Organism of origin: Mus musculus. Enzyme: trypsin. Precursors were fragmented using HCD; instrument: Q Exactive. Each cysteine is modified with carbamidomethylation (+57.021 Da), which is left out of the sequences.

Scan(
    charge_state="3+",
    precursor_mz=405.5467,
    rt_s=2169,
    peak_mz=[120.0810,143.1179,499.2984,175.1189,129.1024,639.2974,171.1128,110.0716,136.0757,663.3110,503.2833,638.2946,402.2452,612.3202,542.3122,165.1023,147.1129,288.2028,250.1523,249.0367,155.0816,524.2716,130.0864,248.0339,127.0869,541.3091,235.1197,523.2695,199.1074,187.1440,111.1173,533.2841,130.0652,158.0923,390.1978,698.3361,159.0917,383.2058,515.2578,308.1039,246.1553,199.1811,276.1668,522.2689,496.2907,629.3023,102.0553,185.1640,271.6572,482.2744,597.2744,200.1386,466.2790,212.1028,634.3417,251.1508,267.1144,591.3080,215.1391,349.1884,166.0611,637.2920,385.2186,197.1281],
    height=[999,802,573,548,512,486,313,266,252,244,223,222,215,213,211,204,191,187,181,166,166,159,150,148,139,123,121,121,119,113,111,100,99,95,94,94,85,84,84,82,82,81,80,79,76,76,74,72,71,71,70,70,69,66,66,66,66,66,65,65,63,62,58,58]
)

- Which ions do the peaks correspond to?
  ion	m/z
y1	175.1189
y2	288.2028
y3	402.2452
y4	499.2984
y4++	250.1523
b2	200.1386
b4	515.2578
b5	629.3023
y1-NH3	158.0923
y3-NH3	385.2186
y4-NH3	482.2744
immonium E	102.0553
immonium W	159.0917

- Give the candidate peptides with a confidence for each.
  KAWENSPNLR (0.99)

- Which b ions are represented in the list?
  b2, b4 and b5.